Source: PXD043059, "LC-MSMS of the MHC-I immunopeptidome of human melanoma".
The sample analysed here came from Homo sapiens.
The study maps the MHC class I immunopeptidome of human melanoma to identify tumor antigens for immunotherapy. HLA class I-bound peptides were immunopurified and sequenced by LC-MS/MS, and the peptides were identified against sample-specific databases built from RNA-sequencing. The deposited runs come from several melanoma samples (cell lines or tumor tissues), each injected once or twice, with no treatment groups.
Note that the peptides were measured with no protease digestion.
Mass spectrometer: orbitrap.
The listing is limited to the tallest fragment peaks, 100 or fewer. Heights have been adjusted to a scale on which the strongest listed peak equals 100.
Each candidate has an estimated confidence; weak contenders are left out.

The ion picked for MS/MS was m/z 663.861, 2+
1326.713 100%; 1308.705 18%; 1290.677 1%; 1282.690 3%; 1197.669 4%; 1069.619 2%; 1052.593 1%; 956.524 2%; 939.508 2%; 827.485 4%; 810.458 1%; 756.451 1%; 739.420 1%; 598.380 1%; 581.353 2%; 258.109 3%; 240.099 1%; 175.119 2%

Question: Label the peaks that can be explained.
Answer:
precursor	1326.71
y8	827.49
y11	1197.67
b2	258.11
y10	1069.62
y9-17	939.51
y5-17	581.35
y1	175.12
y9	956.52
y7	756.45
y8-17	810.46
y5	598.38
b2-18	240.10
y7-17	739.42
y10-17	1052.59

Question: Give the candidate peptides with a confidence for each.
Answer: EQIEAGTPGRLR
Estimated probability: 99%
Next best: -

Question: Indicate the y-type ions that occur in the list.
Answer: y1, y5, y7, y8, y9, y10 and y11.